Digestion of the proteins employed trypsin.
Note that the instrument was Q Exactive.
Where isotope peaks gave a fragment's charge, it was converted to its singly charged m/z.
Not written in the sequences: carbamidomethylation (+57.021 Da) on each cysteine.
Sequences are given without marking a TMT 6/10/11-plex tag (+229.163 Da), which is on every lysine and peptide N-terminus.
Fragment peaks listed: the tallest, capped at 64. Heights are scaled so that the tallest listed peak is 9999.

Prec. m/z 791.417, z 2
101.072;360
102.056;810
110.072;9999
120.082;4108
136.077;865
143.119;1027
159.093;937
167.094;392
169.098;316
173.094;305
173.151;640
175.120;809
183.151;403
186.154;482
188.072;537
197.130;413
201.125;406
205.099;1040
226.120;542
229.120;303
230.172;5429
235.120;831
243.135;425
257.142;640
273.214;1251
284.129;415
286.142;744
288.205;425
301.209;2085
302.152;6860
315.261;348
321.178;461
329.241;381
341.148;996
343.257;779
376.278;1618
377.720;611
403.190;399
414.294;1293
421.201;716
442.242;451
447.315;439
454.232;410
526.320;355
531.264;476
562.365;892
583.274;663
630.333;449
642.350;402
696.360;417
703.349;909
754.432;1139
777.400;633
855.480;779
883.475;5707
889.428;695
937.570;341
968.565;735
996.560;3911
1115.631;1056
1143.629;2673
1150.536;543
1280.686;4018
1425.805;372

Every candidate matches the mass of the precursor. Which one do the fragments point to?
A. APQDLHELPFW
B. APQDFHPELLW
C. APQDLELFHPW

Answer: C
Counting the matched b and y ions gives 4 for A, 3 for B and 9 for C.

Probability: 99%
Ions assigned: 101.072 = Q immonium | 102.056 = E immonium | 110.072 = H immonium | 120.082 = F immonium | 159.093 = W immonium | 201.125 = int DL-CO | 205.099 = y1 | 226.120 = int PQ | 229.120 = int DL | 230.172 = intact tag | 235.120 = int HP | 243.135 = int LE | 273.214 = a1 | 301.209 = b1 | 302.152 = y2 | 341.148 = int PQD | 421.201 = y3-H2O | 454.232 = int PQDL | 526.320 = b3 | 583.274 = int PQDLE | 696.360 = int PQDLEL | 754.432 = b5 | 855.480 = a6 | 883.475 = b6 | 968.565 = a7 | 996.560 = b7 | 1115.631 = a8 | 1143.629 = b8 | 1280.686 = b9